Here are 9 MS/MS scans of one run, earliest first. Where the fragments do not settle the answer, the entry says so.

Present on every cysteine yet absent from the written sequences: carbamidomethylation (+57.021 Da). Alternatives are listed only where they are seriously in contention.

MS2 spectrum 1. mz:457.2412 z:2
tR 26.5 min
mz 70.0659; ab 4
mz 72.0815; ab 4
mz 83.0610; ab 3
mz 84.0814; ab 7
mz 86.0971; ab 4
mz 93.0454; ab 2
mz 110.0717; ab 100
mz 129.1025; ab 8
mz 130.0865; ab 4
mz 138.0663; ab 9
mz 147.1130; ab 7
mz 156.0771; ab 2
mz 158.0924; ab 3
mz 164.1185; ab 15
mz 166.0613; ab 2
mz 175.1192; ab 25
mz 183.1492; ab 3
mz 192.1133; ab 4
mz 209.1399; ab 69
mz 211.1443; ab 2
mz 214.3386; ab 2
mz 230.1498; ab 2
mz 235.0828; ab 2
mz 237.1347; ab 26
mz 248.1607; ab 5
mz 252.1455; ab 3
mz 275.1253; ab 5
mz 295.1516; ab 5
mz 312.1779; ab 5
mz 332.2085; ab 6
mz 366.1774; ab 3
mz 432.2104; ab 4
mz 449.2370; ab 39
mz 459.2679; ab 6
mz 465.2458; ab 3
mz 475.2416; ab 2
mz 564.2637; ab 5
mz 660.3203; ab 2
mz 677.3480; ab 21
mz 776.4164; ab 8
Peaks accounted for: 175.1192 -> y1 +R | 312.1779 -> y2 +H | 449.2370 -> y3 +H | 564.2637 -> y4 +D | 677.3480 -> y5 +I | 776.4164 -> y6 +V | 237.1347 -> b2 +HV | 465.2458 -> b4 +ID | 158.0924 -> y1-NH3 | 295.1516 -> y2-NH3 | 432.2104 -> y3-NH3 | 660.3203 -> y5-NH3 | 332.2085 -> b3-H2O | 209.1399 -> a2 | 275.1253 -> HH internal | 366.1774 -> IDH internal | 72.0815 -> V immonium | 86.0971 -> L/I immonium | 110.0717 -> H immonium
Best hit: HVIDHHR
Match probability: 99%
Cleavages seen: 6 of 6
Measured neutral mass: 912.468 Da

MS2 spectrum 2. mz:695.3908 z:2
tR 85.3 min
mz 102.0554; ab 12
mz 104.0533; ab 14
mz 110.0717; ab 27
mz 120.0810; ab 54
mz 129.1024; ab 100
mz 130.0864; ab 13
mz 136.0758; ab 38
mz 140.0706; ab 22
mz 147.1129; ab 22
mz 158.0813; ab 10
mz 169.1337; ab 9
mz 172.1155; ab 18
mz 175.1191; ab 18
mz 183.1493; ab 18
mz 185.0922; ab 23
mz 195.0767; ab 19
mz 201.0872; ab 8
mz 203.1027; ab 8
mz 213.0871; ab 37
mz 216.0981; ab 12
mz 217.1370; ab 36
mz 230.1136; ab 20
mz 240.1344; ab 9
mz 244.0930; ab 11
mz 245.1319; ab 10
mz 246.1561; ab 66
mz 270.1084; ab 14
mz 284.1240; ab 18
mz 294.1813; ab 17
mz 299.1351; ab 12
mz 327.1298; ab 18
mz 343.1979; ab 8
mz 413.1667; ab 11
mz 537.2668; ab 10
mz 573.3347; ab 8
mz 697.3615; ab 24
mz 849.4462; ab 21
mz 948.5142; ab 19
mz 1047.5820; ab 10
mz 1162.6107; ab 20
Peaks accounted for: 175.1191 -> y1 +R | 246.1561 -> y2 +A | 573.3347 -> y5 +LVD | 849.4462 -> y7 +FE | 948.5142 -> y8 +V | 1047.5820 -> y9 +V | 1162.6107 -> y10 +D | 343.1979 -> b3 +KVD | 102.0554 -> E immonium | 120.0810 -> F immonium
Best hit: KVDVVFELVDAR
Match probability: 99%
Cleavages seen: 7 of 11
Measured neutral mass: 1388.767 Da

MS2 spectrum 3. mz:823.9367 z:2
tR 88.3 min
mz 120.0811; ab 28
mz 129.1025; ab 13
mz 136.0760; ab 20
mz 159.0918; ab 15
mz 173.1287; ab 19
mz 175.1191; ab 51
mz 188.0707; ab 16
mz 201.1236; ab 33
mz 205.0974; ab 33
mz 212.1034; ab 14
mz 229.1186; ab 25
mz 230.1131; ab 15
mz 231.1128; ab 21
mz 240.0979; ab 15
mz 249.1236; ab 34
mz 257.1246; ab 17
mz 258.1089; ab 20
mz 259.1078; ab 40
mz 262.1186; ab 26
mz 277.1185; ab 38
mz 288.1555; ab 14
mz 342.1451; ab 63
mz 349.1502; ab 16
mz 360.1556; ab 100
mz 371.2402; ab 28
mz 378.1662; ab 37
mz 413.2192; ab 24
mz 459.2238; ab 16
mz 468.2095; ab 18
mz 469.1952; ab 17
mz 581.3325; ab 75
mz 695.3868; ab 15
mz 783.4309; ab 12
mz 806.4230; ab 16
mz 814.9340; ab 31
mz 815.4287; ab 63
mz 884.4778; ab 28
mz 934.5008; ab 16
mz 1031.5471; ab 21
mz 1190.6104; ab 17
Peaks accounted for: 175.1191 -> y1 +R | 371.2402 -> y3 +PV | 581.3325 -> y9 2+ | 695.3868 -> y11 2+ +LD | 258.1089 -> b2 +QE | 783.4309 -> y6-NH3 | 884.4778 -> y7-NH3 | 1031.5471 -> y8-NH3 | 240.0979 -> b2-H2O | 468.2095 -> b4-H2O | 469.1952 -> b4-NH3 | 230.1131 -> a2 | 814.9340 -> precursor-H2O 2+ | 815.4287 -> precursor-NH3 2+ | 120.0811 -> F immonium
Best hit: QELDLFTCLRPVR
Match probability: 90%
Cleavages seen: 4 of 12
Measured neutral mass: 1645.859 Da

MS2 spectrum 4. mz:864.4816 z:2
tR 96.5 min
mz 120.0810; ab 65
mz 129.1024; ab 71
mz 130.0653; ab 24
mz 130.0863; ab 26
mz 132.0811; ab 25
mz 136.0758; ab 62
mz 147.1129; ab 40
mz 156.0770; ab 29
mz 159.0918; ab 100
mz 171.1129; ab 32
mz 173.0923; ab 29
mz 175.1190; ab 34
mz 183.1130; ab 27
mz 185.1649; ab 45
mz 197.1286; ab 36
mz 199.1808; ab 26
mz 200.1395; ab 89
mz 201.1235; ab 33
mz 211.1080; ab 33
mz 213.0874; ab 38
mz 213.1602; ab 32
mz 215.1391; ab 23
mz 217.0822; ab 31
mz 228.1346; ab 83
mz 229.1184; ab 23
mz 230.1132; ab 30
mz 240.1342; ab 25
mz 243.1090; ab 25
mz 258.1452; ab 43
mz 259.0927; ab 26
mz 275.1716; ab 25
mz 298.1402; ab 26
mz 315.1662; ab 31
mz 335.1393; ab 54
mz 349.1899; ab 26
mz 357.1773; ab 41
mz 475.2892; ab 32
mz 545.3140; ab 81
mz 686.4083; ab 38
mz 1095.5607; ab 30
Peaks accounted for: 147.1129 -> y1 +K | 275.1716 -> y2 +Q | 475.2892 -> y4 +TV | 228.1346 -> b2 +NL | 357.1773 -> b3 +E | 129.1024 -> y1-H2O | 130.0863 -> y1-NH3 | 258.1452 -> y2-NH3 | 211.1080 -> b2-NH3 | 200.1395 -> a2 | 315.1662 -> VSQ internal
Best hit: NLEAGEIVSQVLTVQK
Match probability: 90%
Cleavages seen: 5 of 15
Measured neutral mass: 1726.949 Da

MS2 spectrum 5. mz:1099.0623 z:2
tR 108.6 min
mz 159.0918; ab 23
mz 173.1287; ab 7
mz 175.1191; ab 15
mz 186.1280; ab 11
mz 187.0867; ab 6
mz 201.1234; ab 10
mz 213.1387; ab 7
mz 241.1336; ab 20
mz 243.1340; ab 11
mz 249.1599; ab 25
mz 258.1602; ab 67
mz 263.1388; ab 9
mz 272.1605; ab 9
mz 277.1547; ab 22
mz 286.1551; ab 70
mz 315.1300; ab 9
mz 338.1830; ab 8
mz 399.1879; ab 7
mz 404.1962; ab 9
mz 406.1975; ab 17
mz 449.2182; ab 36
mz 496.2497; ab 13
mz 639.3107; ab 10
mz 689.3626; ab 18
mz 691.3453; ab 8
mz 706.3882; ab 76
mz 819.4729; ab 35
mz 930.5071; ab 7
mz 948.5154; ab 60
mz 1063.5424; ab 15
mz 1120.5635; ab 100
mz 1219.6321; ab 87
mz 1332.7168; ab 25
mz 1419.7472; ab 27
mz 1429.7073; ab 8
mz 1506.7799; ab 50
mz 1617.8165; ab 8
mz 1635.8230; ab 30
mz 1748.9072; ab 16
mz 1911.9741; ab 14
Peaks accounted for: 639.3107 -> y6 | 201.1234 -> b2 +SI | 272.1605 -> b3 +A | 173.1287 -> a2
Best hit: SIALQLAEEGYNVAVNYAGSK
Match probability: 55%
Measured neutral mass: 2196.110 Da

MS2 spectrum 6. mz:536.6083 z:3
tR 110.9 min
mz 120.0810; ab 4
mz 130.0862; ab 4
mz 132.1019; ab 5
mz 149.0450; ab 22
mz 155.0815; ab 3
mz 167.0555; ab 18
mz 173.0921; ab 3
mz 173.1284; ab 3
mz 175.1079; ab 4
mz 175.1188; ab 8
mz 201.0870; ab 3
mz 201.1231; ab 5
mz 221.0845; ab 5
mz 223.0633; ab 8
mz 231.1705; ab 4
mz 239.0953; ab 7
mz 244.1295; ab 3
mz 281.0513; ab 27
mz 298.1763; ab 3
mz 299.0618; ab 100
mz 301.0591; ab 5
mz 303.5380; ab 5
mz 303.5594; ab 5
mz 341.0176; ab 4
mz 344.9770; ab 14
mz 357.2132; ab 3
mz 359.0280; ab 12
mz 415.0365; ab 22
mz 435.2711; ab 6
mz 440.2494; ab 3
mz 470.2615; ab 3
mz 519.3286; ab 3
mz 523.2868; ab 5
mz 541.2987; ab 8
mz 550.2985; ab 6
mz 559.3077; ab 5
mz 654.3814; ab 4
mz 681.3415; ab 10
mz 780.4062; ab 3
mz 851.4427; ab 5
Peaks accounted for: 175.1188 -> y1 +R | 435.2711 -> y3 +FI | 550.2985 -> y4 +D | 681.3415 -> y5 +M | 780.4062 -> y6 +V | 851.4427 -> y7 +A | 201.1231 -> a2 | 120.0810 -> F immonium
Best hit: IDLSQAEAVMDFIR
Match probability: 90%
Cleavages seen: 6 of 13
Measured neutral mass: 1606.803 Da

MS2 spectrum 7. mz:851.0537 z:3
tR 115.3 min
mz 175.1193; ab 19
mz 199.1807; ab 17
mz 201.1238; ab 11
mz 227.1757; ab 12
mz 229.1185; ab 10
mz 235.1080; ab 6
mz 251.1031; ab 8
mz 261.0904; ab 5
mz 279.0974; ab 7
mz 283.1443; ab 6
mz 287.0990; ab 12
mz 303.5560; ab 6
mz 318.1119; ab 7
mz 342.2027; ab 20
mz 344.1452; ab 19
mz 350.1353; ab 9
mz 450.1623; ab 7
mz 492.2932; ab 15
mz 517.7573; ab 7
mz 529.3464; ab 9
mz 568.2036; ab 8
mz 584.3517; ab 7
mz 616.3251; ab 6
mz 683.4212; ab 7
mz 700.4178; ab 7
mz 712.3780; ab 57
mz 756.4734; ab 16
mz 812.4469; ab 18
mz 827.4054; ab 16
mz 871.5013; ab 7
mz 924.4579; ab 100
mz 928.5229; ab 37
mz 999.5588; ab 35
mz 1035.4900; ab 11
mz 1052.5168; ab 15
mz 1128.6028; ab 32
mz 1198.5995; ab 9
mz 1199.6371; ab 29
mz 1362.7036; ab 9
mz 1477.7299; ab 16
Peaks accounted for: 175.1193 -> y1 +R | 492.2932 -> y4 +GFL | 712.3780 -> y6 +GY | 827.4054 -> y7 +D | 924.4579 -> y8 +P | 1052.5168 -> y9 +Q | 287.0990 -> b3 +DGN | 450.1623 -> b4 +Y | 1035.4900 -> y9-NH3 | 517.7573 -> y9-H2O 2+ | 318.1119 -> MEG internal | 342.2027 -> ILD internal | 344.1452 -> LDD internal
Best hit: DGNYYMEGILDDIQPDGYGFLR
Match probability: 90%
Cleavages seen: 8 of 21
Measured neutral mass: 2550.139 Da

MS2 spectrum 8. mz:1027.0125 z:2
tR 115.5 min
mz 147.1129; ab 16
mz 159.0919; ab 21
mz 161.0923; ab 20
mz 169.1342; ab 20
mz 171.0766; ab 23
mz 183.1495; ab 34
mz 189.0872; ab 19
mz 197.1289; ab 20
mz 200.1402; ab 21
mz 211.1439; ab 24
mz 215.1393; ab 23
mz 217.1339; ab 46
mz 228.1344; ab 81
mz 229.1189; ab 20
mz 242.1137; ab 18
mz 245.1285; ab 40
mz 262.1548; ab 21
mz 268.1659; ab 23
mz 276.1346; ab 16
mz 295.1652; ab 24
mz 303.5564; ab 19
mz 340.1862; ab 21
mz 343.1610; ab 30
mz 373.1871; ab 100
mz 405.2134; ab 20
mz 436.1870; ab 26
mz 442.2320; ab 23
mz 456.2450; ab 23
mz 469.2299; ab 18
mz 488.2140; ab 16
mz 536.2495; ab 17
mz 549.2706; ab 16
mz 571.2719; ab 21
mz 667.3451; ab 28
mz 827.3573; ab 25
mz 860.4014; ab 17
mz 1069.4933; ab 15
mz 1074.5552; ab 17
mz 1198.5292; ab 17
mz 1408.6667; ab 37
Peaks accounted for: 295.1652 -> y2 +YI | 667.3451 -> y5 +PFQ | 228.1344 -> b2 +IN | 456.2450 -> b4 +LD | 405.2134 -> y3-H2O | 200.1402 -> a2
Best hit: INLDVEASTINTDPFQYI
Match probability: 40%
Other candidates: INIDVEASTINTDPFQYI (20%)
Measured neutral mass: 2052.010 Da

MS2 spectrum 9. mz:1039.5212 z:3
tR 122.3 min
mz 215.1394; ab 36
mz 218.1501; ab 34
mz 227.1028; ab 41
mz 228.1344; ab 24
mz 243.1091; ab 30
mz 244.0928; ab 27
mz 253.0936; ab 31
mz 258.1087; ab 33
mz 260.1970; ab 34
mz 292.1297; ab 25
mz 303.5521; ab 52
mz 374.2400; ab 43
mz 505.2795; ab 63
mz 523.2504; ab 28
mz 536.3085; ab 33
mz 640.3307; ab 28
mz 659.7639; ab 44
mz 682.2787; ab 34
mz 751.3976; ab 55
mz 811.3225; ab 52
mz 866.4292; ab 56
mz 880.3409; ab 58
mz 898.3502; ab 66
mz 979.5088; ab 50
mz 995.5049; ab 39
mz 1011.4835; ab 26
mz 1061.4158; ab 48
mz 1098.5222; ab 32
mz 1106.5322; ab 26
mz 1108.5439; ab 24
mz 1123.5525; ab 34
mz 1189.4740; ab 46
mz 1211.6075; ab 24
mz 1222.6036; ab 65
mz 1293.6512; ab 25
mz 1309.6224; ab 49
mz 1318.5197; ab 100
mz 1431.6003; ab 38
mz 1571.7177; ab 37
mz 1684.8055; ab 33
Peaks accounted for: 218.1501 -> y2 +AK | 374.2400 -> y4 +GV | 505.2795 -> y5 +M | 995.5049 -> y9 | 1123.5525 -> y10 +Q | 1222.6036 -> y11 +V | 1293.6512 -> y12 +A | 1106.5322 -> y10-NH3 | 1108.5439 -> y21-NH3 2+ | 866.4292 -> b9-H2O | 228.1344 -> LGG internal | 244.0928 -> EGG internal
Best hit: LMPEGGSIVATTYLGGEFAVQNYNVMGVAK
Match probability: 60%
Measured neutral mass: 3115.542 Da

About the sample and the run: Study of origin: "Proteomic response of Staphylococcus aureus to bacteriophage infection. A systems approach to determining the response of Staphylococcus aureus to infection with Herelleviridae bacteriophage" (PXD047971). The sample originates from Staphylococcus aureus. Sample details: strain: SA191REV (sequence type 239); material: cells; medium: LB. Proteins were cut into peptides with trypsin. These spectra were measured on Q Exactive HF.